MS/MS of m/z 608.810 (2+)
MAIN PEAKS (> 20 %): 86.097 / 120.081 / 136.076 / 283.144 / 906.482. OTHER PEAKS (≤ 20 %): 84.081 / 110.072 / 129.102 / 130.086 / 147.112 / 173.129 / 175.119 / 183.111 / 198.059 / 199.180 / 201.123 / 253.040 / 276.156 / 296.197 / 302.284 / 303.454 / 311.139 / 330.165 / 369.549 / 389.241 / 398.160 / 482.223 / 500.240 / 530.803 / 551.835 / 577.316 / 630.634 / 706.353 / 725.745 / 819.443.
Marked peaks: 147.112: y1 | 276.156: y2 | 389.241: y3 | 577.316: y5 | 706.353: y6 | 819.443: y7 | 906.482: y8 | 311.139: b2 | 129.102: y1-H2O | 130.086: y1-NH3 | 283.144: a2 | 173.129: SL-CO internal | 183.111: SL-H2O internal | 201.123: SL internal | 330.165: SLE internal | 84.081: imm. K-NH3 | 86.097: imm. L/I | 120.081: imm. F | 136.076: imm. Y
Potential peptides:
- YFSLESTIEK: 0.99
Mods: none; Formula: C56H85N11O19; Share of listed intensity explained: 80%; Backbone bonds with an ion: 7 of 9; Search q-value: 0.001; From protein: EXS domain-containing protein (G6F51_007306, A0A9P6Y908); Protein's organism: Rhizopus oryzae; Neutral mass: 1215.605 Da; Order not fixed by the main ion series: Y1-F2, S6-T7

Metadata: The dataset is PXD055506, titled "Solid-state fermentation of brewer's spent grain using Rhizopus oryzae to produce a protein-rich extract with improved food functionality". The study covers Hordeum vulgare and Rhizopus arrhizus. Brewer's spent grain, a brewing side stream, was fermented in solid state with the edible fungus Rhizopus oryzae to make a protein-rich extract for food use. Proteomics characterised the protein composition of raw and fermented spent grain and of protein extracts made from fermented and non-fermented grain, including different fermentation times. Recorded for this sample: treatment: solid-state fermentation with Rhizopus oryzae; material: brewer's spent grain. The sample was digested using trypsin. Instrument = Q Exactive HF; fragmentation = HCD.